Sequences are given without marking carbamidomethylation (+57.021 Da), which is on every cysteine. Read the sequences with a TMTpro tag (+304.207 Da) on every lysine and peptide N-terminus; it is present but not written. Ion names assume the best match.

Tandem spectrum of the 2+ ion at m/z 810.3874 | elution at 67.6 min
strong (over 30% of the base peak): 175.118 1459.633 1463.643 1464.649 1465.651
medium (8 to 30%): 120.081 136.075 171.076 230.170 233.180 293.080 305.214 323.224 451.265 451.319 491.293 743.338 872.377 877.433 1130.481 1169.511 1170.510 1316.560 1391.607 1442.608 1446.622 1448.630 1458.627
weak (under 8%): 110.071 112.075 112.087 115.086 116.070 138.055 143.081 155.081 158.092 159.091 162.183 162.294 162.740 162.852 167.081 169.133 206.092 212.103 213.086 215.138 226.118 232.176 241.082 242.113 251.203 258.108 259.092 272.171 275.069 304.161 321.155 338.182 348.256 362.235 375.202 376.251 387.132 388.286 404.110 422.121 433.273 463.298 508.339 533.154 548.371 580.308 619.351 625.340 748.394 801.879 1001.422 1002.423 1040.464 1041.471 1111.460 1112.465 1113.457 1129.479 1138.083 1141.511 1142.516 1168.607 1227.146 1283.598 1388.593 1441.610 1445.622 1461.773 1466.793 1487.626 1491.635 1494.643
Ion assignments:
175.118	y1
305.214	intact tag
136.075	immonium Y
491.293	b1
743.338	y5
872.377	y6
1169.511	b6
877.433	b4
451.265	y3
619.351	b2
158.092	y1-NH3
321.155	y2-NH3
748.394	b3
159.091	immonium W
112.087	immonium R-NH3
338.182	y2
463.298	a1
1129.479	y8
580.308	y4
801.879	precursor-NH3++
1040.464	b5
1001.422	y7
1141.511	a6
1111.460	y8-H2O
Proposed peptide: WQEEM[Dioxidation]ELYR
Conf.: 90%
Mods: dioxidation on M5; Precursor mass error: -1.2 ppm; Intensity explained: 23%; Bond coverage: 8 of 8; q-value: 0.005; Source protein: Apolipoprotein A-I (APOA1, P02647); Precursor neutral mass: 1618.760 Da

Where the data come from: The sample originates from Homo sapiens. Peptides were produced with trypsin as the protease. Measured on Orbitrap Exploris 480 (HCD).